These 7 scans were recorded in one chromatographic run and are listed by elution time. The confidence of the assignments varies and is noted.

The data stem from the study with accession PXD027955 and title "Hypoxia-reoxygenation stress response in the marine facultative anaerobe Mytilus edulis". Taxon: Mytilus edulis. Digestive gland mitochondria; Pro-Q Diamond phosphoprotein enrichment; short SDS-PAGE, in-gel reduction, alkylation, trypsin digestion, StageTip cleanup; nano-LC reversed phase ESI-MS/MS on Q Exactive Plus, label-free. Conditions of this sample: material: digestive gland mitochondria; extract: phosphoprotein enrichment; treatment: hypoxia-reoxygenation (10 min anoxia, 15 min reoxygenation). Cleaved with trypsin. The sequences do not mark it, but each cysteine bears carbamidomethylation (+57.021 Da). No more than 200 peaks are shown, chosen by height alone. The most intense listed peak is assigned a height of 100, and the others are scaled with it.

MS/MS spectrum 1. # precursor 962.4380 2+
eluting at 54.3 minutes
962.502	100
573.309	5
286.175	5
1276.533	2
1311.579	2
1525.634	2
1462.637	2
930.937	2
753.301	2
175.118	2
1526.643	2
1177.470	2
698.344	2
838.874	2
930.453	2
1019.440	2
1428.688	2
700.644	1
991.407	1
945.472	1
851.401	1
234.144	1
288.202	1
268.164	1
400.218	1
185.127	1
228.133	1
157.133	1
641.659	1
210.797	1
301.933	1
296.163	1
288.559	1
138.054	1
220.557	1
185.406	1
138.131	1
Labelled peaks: b3 at 286.18, y11-CH4SO at 1276.53, y6 at 753.30, y10 at 1177.47, y8 at 991.41, y2 at 234.14, b3-H2O at 268.16, ATLN internal at 400.22, b2 at 185.13, a2 at 157.13
ID: LATLNAYADHTEM[+15.9949]QN[+0.9840]SK, probability 50%; or LATLNAYADHTEM[+15.9949]Q[+0.9840]NSK, probability 35%
Precursor neutral mass: 1922.861 Da

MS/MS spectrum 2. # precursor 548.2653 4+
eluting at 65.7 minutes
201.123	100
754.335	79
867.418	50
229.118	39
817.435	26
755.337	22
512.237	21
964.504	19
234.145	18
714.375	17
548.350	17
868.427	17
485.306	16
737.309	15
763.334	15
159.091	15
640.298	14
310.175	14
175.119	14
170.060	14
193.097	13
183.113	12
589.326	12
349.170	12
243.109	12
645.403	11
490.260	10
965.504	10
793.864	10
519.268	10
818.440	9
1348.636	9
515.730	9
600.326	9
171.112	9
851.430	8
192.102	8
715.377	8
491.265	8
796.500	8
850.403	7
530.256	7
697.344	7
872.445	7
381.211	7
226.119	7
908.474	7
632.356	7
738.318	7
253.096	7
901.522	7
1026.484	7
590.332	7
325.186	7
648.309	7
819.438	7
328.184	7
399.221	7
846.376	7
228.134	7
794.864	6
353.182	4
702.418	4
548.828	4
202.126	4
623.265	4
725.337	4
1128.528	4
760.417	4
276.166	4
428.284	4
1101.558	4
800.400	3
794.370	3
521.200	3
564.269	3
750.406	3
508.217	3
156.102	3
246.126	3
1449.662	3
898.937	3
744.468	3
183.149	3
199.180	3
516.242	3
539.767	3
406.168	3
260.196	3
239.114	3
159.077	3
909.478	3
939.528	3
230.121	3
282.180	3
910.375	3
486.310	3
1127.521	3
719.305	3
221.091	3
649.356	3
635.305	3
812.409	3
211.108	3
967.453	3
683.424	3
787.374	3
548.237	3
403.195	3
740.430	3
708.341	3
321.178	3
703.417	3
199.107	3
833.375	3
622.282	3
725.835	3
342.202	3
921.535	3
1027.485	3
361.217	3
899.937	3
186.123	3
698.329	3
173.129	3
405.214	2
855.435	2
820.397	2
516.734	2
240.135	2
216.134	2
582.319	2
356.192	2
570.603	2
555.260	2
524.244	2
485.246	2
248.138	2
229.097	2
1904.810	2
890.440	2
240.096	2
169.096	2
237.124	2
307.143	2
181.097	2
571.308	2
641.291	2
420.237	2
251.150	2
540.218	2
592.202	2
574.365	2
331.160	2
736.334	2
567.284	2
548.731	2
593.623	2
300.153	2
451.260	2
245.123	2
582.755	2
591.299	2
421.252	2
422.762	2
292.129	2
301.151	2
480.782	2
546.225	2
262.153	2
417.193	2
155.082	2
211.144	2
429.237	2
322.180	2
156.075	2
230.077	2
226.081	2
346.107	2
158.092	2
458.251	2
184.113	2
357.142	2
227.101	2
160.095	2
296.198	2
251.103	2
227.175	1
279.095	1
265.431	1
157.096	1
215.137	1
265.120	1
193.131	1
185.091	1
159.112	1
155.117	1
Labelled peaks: y7 at 817.44, y8 at 964.50, y1 at 175.12, y8 iso1 at 965.50, y13 2+ at 793.86, y4 at 519.27, y7 iso1 at 818.44, y11 at 1348.64, y14 2+ at 850.40, y18 4+ at 530.26, y5 at 632.36, y7 iso2 at 819.44, y12 2+ at 725.34, y6 at 760.42, y9 at 1101.56, y7-NH3 at 800.40, y13 2+ iso1 at 794.37, y12 at 1449.66, y15 2+ at 898.94, y12 2+ iso1 at 725.84, y14 3+ at 567.28, b3 at 292.13, y1-NH3 at 158.09
ID: AGYTPLHTSCHFGQINMVR with an M+1 precursor, probability 90%
Mods: only the fixed ones | Calculated monoisotopic mass: 2188.0306 Da | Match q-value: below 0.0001 | Precursor neutral mass: 2189.032 Da (M+1 peak)

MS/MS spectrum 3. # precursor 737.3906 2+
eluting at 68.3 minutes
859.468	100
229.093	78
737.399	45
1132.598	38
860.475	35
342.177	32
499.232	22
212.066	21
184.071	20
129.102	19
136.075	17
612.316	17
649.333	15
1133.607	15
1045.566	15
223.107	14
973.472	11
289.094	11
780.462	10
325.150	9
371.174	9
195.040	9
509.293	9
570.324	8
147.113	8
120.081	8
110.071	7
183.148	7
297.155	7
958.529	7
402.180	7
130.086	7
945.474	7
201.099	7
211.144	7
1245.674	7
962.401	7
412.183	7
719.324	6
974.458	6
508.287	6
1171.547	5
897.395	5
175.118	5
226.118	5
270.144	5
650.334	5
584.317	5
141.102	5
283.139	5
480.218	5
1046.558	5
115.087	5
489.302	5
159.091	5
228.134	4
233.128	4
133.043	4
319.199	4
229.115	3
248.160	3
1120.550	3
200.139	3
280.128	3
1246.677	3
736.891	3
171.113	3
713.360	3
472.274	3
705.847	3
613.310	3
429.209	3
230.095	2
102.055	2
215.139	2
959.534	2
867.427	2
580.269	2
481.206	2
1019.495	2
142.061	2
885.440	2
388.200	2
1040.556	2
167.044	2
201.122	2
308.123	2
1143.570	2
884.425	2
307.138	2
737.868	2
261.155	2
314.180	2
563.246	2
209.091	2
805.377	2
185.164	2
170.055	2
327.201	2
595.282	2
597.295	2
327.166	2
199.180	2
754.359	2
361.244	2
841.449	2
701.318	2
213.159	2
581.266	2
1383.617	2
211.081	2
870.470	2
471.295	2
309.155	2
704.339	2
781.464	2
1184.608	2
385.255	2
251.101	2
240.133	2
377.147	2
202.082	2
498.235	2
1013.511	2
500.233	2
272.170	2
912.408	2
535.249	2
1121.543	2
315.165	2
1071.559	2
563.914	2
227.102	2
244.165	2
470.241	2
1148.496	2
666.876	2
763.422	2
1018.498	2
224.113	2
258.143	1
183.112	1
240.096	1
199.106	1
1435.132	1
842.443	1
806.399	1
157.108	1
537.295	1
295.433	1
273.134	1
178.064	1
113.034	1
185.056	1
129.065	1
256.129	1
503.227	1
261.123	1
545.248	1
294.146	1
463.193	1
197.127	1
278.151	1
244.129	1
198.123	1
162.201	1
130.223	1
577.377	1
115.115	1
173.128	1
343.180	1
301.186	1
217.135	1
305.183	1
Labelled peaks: nothing assigned
ID: no peptide assigned
Precursor neutral mass: 1472.767 Da

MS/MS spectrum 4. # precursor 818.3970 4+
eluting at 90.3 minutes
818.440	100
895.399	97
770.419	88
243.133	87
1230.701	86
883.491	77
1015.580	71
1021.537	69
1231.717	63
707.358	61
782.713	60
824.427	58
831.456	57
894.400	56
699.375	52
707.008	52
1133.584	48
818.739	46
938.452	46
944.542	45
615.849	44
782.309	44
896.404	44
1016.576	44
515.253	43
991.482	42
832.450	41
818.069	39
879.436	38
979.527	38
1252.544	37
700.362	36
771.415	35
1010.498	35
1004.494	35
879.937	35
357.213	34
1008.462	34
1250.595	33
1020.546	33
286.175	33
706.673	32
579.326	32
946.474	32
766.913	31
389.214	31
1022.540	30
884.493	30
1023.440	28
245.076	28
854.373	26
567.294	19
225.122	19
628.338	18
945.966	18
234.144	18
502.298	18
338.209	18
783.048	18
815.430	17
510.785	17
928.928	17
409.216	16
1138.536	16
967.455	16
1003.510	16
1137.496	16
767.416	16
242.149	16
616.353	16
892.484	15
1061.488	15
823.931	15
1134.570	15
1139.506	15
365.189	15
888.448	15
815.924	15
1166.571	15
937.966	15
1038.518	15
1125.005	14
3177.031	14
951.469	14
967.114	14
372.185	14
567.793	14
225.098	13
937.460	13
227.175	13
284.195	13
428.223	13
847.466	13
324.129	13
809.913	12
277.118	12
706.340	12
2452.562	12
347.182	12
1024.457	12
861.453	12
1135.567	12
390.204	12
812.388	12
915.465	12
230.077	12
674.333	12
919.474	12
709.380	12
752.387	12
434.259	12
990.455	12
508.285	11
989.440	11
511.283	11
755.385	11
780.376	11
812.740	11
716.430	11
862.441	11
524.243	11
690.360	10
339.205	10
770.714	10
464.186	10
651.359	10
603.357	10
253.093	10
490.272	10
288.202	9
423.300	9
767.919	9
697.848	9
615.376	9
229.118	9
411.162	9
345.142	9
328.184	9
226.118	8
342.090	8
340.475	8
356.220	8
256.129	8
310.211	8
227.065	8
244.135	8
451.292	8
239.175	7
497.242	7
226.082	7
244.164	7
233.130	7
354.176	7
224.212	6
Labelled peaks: y8 at 770.42, b2 at 243.13, y12 at 1230.70, y9 at 883.49, b10 at 1021.54, y16 2+ iso1 at 824.43, y7 at 699.38, y12 2+ at 615.85, y5 at 515.25, y17-H2O 2+ at 879.44, y8 iso1 at 771.42, y19 2+ at 1010.50, y17-H2O 2+ iso1 at 879.94, b12 at 1250.60, y10 at 1020.55, y18 2+ iso1 at 946.47, y15 2+ at 766.91, b10 iso1 at 1022.54, y9 iso1 at 884.49, b2-H2O at 225.12, y6 at 628.34, y18 2+ at 945.97, y2 at 234.14, b3-H2O at 338.21, y16-NH3 2+ at 815.43, y10 2+ at 510.79, b28 3+ iso1 at 967.46, b10-H2O at 1003.51, y15 2+ iso1 at 767.42, y12 2+ iso1 at 616.35, y16 2+ at 823.93, y17 2+ at 888.45, y18-NH3 2+ iso1 at 937.97, y21 2+ at 1125.01, b28 3+ at 967.11, y18-NH3 2+ at 937.46, y4 at 428.22, ADH internal at 324.13, b8-H2O at 861.45, y8-H2O at 752.39, y10 2+ iso1 at 511.28, PLHLAA internal at 603.36, y15 2+ iso2 at 767.92, ADHS internal at 411.16, b3 at 356.22, b2 iso1 at 244.14, b4-H2O at 451.29, y5-H2O at 497.24, y3-NH3 at 354.18
ID: ELLIADHSAANDEDENSNTPLHLAALSGHSK with an M+1 precursor, probability 99%
Mods: none | Calculated monoisotopic mass: 3268.5596 Da | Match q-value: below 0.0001 | Precursor neutral mass: 3269.559 Da (M+1 peak)

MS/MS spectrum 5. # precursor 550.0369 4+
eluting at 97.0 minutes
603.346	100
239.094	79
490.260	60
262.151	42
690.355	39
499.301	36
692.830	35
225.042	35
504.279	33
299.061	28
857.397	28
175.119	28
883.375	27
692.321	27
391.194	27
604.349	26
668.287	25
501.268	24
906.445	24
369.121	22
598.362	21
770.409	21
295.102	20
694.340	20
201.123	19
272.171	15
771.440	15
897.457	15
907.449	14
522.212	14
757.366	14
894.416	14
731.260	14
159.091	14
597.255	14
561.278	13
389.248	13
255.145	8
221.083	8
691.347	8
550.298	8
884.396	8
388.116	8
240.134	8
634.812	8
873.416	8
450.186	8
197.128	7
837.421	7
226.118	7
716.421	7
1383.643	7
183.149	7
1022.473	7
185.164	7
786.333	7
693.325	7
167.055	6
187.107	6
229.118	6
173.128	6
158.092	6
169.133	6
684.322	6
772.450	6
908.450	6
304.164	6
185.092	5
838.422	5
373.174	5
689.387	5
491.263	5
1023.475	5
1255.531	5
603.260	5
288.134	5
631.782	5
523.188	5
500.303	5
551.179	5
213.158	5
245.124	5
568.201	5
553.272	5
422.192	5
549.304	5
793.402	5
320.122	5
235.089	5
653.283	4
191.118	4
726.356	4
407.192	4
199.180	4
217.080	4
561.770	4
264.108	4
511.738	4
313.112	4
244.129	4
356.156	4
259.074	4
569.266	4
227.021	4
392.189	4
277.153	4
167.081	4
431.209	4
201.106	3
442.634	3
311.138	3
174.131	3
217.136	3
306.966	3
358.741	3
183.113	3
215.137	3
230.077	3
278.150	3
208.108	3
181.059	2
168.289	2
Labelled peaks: y5 at 603.35, y4 at 490.26, y2 at 262.15, y1 at 175.12, b12 2+ at 692.32, y3 at 391.19, y5 iso1 at 604.35, b4 at 501.27, y12-NH3 2+ at 694.34, b10 2+ at 561.28, b11 2+ at 634.81, b2-H2O at 226.12, y6 at 716.42, b12 at 1383.64, b9 at 1022.47, y1-NH3 at 158.09, b3 at 373.17, y4 iso1 at 491.26, b9 iso1 at 1023.48, y2-NH3 at 245.12, PPPD internal at 407.19, b9 2+ at 511.74, b2 at 244.13
ID: KDEKPPPDDVFDPLLVESR with an M+1 precursor, probability 99%
Mods: none | Calculated monoisotopic mass: 2195.1110 Da | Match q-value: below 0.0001 | Precursor neutral mass: 2196.118 Da (M+1 peak)

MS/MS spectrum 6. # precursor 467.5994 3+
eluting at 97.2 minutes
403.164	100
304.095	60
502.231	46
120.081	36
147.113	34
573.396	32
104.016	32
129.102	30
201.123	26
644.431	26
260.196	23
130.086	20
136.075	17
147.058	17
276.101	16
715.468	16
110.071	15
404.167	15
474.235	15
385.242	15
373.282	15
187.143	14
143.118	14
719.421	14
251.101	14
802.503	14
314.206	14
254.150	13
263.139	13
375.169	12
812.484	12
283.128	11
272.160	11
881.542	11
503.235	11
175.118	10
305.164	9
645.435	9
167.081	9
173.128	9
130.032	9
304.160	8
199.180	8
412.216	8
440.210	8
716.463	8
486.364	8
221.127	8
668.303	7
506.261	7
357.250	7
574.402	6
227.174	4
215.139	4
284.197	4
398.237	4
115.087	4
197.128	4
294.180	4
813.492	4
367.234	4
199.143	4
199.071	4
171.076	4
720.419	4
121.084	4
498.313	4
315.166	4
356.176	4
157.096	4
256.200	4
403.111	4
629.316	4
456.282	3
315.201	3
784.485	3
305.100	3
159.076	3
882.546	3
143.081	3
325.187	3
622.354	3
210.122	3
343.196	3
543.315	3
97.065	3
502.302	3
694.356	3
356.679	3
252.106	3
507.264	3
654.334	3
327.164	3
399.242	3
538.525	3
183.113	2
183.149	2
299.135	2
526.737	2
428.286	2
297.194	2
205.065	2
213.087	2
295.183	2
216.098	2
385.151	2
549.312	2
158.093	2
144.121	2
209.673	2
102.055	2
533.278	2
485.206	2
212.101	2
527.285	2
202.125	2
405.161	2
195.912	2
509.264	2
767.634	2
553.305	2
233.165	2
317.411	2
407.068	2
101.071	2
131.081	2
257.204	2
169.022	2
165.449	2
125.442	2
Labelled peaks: b3 at 403.16, b2 at 304.10, b4 at 502.23, y1 at 147.11, y5 at 573.40, y1-H2O at 129.10, SL internal at 201.12, y6 at 644.43, y2 at 260.20, y1-NH3 at 130.09, a2 at 276.10, y7 at 715.47, b3 iso1 at 404.17, a4 at 474.24, ASLL internal at 385.24, y3 at 373.28, y3 2+ at 187.14, y8 at 802.50, y6-NH3 2+ at 314.21, ASL-H2O internal at 254.15, a3 at 375.17, ASL internal at 272.16, y9-H2O at 881.54, b4 iso1 at 503.24, y6 iso1 at 645.44, SL-CO internal at 173.13, LL-CO internal at 199.18, y4 at 486.36, b6-H2O at 668.30, y5 iso1 at 574.40, LL internal at 227.17, AA-CO internal at 115.09, VP internal at 197.13, VV internal at 199.14, y8-H2O at 784.49, b2 iso1 at 305.10, SA internal at 159.08, y9-H2O iso1 at 882.55, AA internal at 143.08, AASL internal at 343.20, PSAA internal at 327.16, SL-H2O internal at 183.11, b3-H2O at 385.15, SL internal iso1 at 202.13, SA-CO internal at 131.08
ID: CE[+14.0157]VVPSAASLLIK, probability 90%
Mods: methylation on E2 | Calculated monoisotopic mass: 1399.7745 Da | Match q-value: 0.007 | Precursor neutral mass: 1399.776 Da

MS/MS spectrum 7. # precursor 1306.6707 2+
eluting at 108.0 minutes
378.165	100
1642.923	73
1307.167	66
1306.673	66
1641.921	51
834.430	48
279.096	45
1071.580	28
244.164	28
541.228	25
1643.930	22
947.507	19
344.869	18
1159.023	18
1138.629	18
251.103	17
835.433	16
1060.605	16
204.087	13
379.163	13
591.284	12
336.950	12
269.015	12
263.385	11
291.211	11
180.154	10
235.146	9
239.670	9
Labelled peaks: b3 at 378.17, y15 iso1 at 1642.92, y15 at 1641.92, y8 at 834.43, b2 at 279.10, y2 at 244.16, b4 at 541.23, y15 iso2 at 1643.93, y9 at 947.51, a2 at 251.10, y8 iso1 at 835.43, y10 at 1060.61
ID: DYVYVSQDPKDQLLLGPTYATPK with an M+1 precursor, probability 90%
Mods: none | Calculated monoisotopic mass: 2610.3217 Da | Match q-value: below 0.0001 | Precursor neutral mass: 2611.327 Da (M+1 peak)